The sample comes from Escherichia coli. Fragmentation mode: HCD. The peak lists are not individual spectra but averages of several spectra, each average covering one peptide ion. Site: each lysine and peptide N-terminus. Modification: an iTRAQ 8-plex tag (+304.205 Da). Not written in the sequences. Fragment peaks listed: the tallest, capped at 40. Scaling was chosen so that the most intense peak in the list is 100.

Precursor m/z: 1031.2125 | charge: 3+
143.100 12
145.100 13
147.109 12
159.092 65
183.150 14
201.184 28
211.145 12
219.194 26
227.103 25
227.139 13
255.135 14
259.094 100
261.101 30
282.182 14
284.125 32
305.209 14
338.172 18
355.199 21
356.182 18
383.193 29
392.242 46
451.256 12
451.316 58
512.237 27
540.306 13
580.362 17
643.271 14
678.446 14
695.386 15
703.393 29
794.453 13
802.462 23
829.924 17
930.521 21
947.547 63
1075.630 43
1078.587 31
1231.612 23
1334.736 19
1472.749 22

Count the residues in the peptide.
23 residues.

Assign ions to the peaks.
159.092: imm W, 282.182: internal APL, 305.209: intact tag, 392.242: b1, 451.316: y1, 580.362: y2, 695.386: y3, 703.393: b4, 794.453: y4, 802.462: b5, 930.521: b6, 1075.630: y7, 1231.612: b9, 1334.736: y10, 1472.749: b11

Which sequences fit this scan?
1. SPVDVQGEDLQWVGMAPLAVDEK	99%

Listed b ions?
b1, b4, b5, b6, b9 and b11.